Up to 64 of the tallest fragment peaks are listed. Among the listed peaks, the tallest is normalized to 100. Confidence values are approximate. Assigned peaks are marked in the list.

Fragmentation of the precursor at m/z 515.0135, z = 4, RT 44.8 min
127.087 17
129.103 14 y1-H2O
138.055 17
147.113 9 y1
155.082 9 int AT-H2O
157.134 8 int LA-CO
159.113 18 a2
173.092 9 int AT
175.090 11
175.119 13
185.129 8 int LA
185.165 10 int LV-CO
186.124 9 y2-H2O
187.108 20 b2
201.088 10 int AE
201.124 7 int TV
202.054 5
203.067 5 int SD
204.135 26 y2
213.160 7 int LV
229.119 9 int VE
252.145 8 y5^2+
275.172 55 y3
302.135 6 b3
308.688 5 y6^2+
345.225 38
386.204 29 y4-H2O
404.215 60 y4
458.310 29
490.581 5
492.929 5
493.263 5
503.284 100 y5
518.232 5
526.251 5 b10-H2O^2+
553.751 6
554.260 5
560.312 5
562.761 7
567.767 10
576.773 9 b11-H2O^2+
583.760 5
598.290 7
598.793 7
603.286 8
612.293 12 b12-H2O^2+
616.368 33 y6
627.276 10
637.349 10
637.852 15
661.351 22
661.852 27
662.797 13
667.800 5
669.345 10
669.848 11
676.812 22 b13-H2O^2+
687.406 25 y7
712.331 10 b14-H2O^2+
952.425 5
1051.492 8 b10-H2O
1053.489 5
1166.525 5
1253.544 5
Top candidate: VSDDTVMHLATAEALVEAGK, 90%
Calculated mass: 2056.0147 Da; Precursor error: +5.0 ppm; Matched intensity: 62%; Protein match: ADP-ribosylhydrolase ARH1 (ADPRH, P54922); Protein positions: 53-72; Protein's organism: Homo sapiens; Order taken from the database: V1-S2, D4-E13

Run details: This one is from Homo sapiens. Protease: trypsin. Spectra were acquired by HCD fragmentation.